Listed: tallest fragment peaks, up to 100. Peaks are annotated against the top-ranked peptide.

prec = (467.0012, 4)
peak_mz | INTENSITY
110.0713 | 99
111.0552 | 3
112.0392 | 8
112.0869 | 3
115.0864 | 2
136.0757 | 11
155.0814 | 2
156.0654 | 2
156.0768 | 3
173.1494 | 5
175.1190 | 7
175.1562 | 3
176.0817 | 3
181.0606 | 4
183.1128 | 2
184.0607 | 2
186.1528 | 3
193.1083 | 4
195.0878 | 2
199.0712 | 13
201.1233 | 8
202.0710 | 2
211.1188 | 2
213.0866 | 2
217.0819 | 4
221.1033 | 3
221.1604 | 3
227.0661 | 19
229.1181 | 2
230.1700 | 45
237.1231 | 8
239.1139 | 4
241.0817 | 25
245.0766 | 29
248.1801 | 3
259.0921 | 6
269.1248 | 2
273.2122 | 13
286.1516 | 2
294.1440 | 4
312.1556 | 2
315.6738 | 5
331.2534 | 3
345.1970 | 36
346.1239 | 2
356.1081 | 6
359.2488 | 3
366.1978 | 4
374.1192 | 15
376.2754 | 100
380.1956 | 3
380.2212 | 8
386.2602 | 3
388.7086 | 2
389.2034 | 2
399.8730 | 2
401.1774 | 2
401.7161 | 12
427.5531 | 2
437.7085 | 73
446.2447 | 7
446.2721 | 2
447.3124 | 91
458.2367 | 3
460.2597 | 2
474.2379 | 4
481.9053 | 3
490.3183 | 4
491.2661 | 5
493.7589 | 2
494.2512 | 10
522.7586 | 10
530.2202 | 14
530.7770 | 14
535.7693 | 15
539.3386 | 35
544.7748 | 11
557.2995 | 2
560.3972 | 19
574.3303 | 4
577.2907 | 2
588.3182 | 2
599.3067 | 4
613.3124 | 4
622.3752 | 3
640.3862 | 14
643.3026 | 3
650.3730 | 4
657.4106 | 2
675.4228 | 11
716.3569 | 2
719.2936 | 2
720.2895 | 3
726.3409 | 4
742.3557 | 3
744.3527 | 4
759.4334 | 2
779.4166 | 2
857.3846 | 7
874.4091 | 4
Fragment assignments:
376.28 y1 +K[TMT6plex]
539.34 y2 +Y
640.39 y3 +T
345.20 b1 +[TMT6plex]-D
474.24 b2 +E
315.67 b3^2+ +R
380.20 b4^2+ +E
874.41 b5 +D
437.71 b5^2+
494.25 b6^2+ +I
544.77 b7^2+ +T
359.25 y1-17
622.38 y3-18
759.43 y4-18
380.22 y4-18^2+
742.36 b4-17
857.38 b5-17
535.77 b7-18^2+
446.24 a2
201.12 internal-DI-28
211.12 internal-TH-28
217.08 internal-ED-28
221.10 internal-TH-18
227.07 internal-ED-18
229.12 internal-DI
239.11 internal-TH
245.08 internal-ED
286.15 internal-ER
401.18 internal-RED
530.22 internal-ERED
110.07 imm H
112.09 imm R-17
136.08 imm Y
230.17 cleaved tag
Likeliest peptide: [TMT6plex]-DEREDITHTYK[TMT6plex]
Confidence: confident
PTMs: a TMT 6/10/11-plex tag on the N-terminus and a TMT 6/10/11-plex tag on K11 | Precursor mass error: +1.3 ppm | Organism: Homo sapiens | Stretches of unproven order: none

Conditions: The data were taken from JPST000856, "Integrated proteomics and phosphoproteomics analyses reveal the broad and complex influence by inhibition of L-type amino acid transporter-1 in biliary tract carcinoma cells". organism=Homo sapiens. Sample conditions: strain: HuCCT1; material: biliary tract cancer cells; extract: whole proteome. Digestion was done with trypsin. The measurements were made on Q Exactive.